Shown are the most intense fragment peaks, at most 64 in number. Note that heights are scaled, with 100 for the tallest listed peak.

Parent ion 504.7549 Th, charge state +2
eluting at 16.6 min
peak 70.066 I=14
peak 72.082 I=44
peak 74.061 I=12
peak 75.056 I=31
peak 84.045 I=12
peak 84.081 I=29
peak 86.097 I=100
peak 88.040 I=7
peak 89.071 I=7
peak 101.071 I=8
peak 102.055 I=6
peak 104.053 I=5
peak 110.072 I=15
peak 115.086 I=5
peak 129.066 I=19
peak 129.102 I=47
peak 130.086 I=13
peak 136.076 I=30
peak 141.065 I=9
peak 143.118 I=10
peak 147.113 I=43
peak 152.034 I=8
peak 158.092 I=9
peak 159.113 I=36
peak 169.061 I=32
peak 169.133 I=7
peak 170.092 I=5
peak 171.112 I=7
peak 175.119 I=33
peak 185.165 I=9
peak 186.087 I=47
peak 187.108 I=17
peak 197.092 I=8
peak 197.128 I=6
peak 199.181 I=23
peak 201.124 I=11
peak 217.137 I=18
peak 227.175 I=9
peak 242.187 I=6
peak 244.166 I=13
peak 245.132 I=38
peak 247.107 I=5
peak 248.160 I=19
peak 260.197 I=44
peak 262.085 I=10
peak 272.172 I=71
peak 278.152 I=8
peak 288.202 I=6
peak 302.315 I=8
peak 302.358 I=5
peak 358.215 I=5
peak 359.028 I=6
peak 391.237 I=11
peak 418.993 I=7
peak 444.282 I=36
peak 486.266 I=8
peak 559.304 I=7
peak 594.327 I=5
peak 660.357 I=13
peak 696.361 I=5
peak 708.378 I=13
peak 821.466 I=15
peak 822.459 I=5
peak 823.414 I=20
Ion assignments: 147.113 = y1 +K, 248.160 = y2 +T, 444.282 = y4 +PV, 559.304 = y5 +D, 660.357 = y6 +T, 823.414 = y7 +Y, 186.087 = b2 +GQ, 129.102 = y1-18, 130.086 = y1-17, 169.061 = b2-17, 158.092 = a2, 70.066 = Imm-P, 72.082 = Imm-V, 74.061 = Imm-T, 84.045 = Imm-Q-17, 84.081 = Imm-K-17, 88.040 = Imm-D, 101.071 = Imm-Q, 136.076 = Imm-Y
Peptide candidates:
1) GQYTDPVTK (0.99)
Molecular formula: C44H69N11O16; Monoisotopic mass: 1007.4924 Da; Error: +2.8 ppm; Bond coverage: 6 of 8; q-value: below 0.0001; Stretches of unproven order: G1-Q2, P6-V7

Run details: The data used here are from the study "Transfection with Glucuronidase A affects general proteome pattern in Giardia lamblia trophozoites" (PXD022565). Species of origin: Giardia duodenalis assemblage B. Sample conditions: strain: WBC6; material: trophozoites; genotype: wild type (untransfected); medium: modified TYI-S-33. Cleaved with trypsin. Instrument and fragmentation method: Q Exactive HF, HCD.